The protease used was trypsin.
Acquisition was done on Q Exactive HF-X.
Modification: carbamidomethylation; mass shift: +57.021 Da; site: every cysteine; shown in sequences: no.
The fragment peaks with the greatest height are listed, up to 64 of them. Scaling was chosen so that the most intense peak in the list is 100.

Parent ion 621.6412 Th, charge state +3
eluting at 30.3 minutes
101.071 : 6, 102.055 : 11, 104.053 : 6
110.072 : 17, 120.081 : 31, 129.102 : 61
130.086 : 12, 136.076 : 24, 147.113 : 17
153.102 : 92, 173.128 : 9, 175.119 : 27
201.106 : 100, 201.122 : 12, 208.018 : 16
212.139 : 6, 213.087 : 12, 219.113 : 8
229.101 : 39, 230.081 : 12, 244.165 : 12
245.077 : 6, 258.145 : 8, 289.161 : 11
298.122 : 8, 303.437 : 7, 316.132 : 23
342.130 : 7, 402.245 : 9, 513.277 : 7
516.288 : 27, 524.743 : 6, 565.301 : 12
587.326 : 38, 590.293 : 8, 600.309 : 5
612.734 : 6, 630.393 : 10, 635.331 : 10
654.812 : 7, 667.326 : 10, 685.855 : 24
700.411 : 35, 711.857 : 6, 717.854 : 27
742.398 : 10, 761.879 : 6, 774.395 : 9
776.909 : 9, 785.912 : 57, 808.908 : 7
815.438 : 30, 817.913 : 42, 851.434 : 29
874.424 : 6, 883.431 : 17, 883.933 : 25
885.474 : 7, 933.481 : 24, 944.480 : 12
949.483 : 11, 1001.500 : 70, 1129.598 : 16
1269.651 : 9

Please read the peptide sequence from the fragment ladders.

Precursor m/z 621.6412 at 3+ works out to 1861.902 Da neutral mass.

y-ion series, C-terminus onward, starting at 19.018 (water plus a proton):
y1 175.119: +156.101 = R
y2 289.161: +114.042 = N
y3 402.245: +113.084 = L/I
y4 516.288: +114.043 = N
y5 587.326: +71.038 = A
y6 700.411: +113.085 = L/I
y7 815.438: +115.027 = D
y8 944.480: +129.042 = E
y9 1001.500: +57.020 = G
y10 1129.598: +128.098 = K
From the end of the y ladder to the whole peptide (MH+): 733.31 = a stretch that the mass alone does not identify

b series, read from the N-terminus, beginning at a proton (1.007):
b2 229.101: +228.094 = a gap that could be D + L/I, or E + V, or M + P, or N + N
b3 316.132: +87.031 = S

b 316.132 plus y 1129.598 differs from the neutral mass plus two protons by 418.19 = a stretch that the mass alone does not identify

That gives [gap 228.094]S[gap 418.19]KGEDLANLNR; these steps do not settle the rest. L is written for L/I.

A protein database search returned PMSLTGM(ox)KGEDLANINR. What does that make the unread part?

228.094 = PM (calculated 228.093)
418.19 = LTGM(ox) (calculated 418.189)
Peptide mass: 1861.903 Da (calculated).

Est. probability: 99%
Labelled peaks:
ion	m/z
a2	201.106
y9	1001.500
y15-CH4SO++	785.912
y15++	817.913
b2	229.101
y5	587.326
y6	700.411
y7	815.438
y16-CH4SO++	851.434
y1	175.119
y4	516.288
y13++	717.854
y16++ isotope	883.933
y13-CH4SO++	685.855
b3	316.132
y16++	883.431
y10	1129.598
y8	944.480
int SL	201.122
y10++	565.301
y2	289.161
Imm-E	102.055
y12-CH4SO++	635.331
y14-CH4SO++	742.398
y12++	667.326
int SL-CO	173.128
y14++	774.395
y3	402.245
y12-CH4SO	1269.651
b3-H2O	298.122
y15-H2O++	808.908
y16-H2O++	874.424
int ED	245.077
Imm-M	104.053
b10++	524.743
p-CH4SO+++	600.309